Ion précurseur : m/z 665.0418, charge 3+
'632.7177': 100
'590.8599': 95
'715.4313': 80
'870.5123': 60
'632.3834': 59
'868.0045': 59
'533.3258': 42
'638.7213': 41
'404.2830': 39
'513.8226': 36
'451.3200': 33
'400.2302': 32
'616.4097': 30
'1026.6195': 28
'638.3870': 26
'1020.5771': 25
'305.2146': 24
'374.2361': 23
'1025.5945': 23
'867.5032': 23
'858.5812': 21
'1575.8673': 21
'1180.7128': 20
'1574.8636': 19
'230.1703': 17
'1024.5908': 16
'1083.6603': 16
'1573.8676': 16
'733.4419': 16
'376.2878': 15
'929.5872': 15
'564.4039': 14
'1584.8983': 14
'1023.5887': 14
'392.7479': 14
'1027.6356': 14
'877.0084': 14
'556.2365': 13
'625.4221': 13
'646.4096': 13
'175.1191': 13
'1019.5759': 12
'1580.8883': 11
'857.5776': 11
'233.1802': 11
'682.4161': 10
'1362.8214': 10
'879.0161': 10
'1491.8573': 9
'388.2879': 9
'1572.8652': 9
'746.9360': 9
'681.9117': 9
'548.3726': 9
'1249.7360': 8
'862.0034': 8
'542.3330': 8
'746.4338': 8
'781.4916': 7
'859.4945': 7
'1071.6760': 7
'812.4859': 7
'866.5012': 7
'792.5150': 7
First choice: [TMTpro]-VELS[Phospho]PGPPK[TMTpro]PAGR
ID confidence: 0.99
Mods: a TMTpro tag on the N-terminus, phosphorylation on S4 and a TMTpro tag on K9 | Elemental formula: C74[13C]14H148N19[15N]4O26P | Precursor error: -0.9 ppm | Share of listed intensity explained: 50% | Cleavages seen: 9 of 12 | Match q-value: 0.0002 | Organism: Homo sapiens | Observed mass: 1992.104 Da | Residues the ladder does not order: P8-K9, P10-G12
Peak assignments: 175.1191 y(1) | 305.2146 cleaved tag | 376.2878 a(1) | 400.2302 y(4) | 404.2830 b(1) | 513.8226 y(7)++ | 533.3258 b(2) | 542.3330 y(8)++ | 590.8599 y(9)++ | 632.3834 p-H3PO4+++ | 632.7177 p-H3PO4+++ isotope | 646.4096 b(3) | 681.9117 y(11)-H3PO4++ | 682.4161 y(11)-H3PO4++ isotope | 715.4313 b(4)-H3PO4 | 746.4338 y(12)-H3PO4++ | 746.9360 y(12)-H3PO4++ isotope | 781.4916 internal PGPPK[TMTpro] | 812.4859 b(5)-H3PO4 | 929.5872 y(6) | 1083.6603 y(8) | 1180.7128 y(9) | 1249.7360 y(10)-H3PO4 | 1362.8214 y(11)-H3PO4 | 1491.8573 y(12)-H3PO4 | 1575.8673 b(9)-H2O

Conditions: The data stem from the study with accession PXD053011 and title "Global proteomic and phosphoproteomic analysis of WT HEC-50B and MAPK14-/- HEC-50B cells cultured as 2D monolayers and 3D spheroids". Source organism: Homo sapiens. Sample conditions: strain: HEC-50B; material: cells; time: 12 days culture; extract: phosphopeptides (Fe-NTA enrichment); mixed conditions: wild type and MAPK14 knockout, 2D monolayer and 3D spheroid; fraction: 4. The digest was prepared with trypsin. Fragmentation: HCD; instrument: Orbitrap Exploris 480.